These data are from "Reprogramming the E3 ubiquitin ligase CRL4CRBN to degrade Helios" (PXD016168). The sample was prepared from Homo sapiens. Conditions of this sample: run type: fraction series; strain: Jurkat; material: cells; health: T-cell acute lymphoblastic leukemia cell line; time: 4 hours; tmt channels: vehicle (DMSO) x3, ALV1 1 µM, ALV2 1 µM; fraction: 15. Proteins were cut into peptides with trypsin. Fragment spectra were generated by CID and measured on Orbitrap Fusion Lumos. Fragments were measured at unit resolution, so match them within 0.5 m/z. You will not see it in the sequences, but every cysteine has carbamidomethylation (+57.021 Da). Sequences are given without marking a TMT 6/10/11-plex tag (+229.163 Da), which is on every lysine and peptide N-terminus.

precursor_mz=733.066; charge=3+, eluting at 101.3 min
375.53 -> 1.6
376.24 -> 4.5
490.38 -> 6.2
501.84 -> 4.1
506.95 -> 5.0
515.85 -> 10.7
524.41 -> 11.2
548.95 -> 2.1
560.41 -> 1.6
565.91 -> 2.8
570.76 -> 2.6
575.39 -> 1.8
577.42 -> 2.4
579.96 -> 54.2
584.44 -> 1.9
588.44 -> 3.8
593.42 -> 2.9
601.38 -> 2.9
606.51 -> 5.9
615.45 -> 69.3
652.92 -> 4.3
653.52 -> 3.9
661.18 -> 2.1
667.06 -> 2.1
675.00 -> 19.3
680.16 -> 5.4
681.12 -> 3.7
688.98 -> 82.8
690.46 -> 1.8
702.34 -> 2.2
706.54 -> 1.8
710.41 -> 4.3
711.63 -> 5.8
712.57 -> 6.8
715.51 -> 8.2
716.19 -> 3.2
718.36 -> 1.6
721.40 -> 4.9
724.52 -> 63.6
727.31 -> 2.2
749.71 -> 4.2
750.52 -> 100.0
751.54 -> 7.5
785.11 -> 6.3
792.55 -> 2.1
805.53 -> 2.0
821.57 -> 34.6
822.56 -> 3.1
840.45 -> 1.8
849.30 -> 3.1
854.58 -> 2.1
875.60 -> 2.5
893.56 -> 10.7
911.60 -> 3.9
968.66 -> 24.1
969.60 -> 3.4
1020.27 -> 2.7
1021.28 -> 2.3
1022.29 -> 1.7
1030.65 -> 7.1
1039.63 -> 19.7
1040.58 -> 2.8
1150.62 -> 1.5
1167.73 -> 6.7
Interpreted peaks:
  490.38 y2
  653.52 y3
  750.52 y4
  821.57 y5
  968.66 y6
  1039.63 y7
  1167.73 y8
  652.92 y9^2+
  588.44 b4
  792.55 b6
  893.56 b7
  1030.65 b8
  515.85 b8^2+
  579.96 b9^2+
  615.45 b10^2+
  688.98 b11^2+
  724.52 b12^2+
  854.58 b14^2+
  911.60 b15^2+
  875.60 b7-H2O
  715.51 b12-H2O^2+
  751.54 y4 M+1
  822.56 y5 M+1
  969.60 y6 M+1
  1040.58 y7 M+1
Candidate: TASVFGTHQAFAPYNK (0.99)
PTMs: only the fixed ones | Formula: C96[13C]8H155N23[15N]2O27 | Explained intensity: 79% | Protein's organism: Homo sapiens | Residues whose order the peaks leave open: T1-V4, F5-G6